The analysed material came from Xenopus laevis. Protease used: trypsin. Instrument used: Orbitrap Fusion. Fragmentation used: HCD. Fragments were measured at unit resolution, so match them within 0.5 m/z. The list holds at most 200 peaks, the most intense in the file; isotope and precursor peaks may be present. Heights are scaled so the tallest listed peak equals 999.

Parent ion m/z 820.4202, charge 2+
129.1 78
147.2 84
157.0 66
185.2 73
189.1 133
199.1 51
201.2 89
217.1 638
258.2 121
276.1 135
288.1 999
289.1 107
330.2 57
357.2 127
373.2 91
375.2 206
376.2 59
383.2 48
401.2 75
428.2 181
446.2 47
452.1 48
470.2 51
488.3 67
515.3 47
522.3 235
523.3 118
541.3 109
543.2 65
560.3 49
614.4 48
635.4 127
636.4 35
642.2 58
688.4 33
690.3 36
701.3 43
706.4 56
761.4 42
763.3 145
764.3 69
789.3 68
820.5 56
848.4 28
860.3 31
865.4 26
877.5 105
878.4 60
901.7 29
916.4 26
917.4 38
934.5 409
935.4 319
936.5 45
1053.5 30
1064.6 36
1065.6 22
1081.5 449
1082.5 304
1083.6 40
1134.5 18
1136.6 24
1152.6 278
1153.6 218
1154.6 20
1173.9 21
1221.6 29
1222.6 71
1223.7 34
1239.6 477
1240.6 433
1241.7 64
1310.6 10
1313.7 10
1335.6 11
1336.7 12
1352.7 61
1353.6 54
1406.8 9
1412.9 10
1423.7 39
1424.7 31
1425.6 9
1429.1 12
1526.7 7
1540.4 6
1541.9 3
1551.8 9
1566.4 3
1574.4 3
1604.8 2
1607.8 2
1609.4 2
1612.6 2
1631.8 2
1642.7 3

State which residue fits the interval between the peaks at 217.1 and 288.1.
It works out to 71.0, which fits alanine (A) (residue mass 71.0).

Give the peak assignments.
y1 147.2, y2 276.1, y3 375.2, y4 522.3, y5 635.4, y6 706.4, y8 877.5, y9 934.5, y10 1081.5, y11 1152.6, y12 1239.6, y13 1352.7, y14 1423.7, b2 217.1, b3 288.1, b4 401.2, b5 488.3, y1-18 129.1, y2-18 258.2, y3-18 357.2, y10-17 1064.6, y11-18 1134.5, y12-18 1221.6, y12-17 1222.6, b2-18 199.1, b4-18 383.2, b5-18 470.2, a2 189.1, a4 373.2, b6-18 or y10^2 541.3, b8 or y7 763.3, y3 M+1 376.2, y5 M+1 636.4, y8 M+1 878.4, y10-17 M+1 1065.6, y10 M+1 1082.5, y11 M+1 1153.6, y12-17 M+1 1223.7, y12 M+1 1240.6, y13 M+1 1353.6, y14 M+1 1424.7

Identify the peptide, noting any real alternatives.
SEALSAFGNGALFVEK
Confidence in the match: 99%
Also possible: none in contention

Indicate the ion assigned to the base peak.
It is b3 at m/z 288.1: the first 3 residues (SEA), charge 1+.

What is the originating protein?
Pyruvate carboxylase (LOC108715122, A0A1L8GCZ4), residues 222 to 237; it is shared, with other genes numbering 1.

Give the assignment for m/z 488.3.
At m/z 488.3 the ion is b5, which denotes the first 5 residues (SEALS), charge 1+.

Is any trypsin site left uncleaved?
Zero.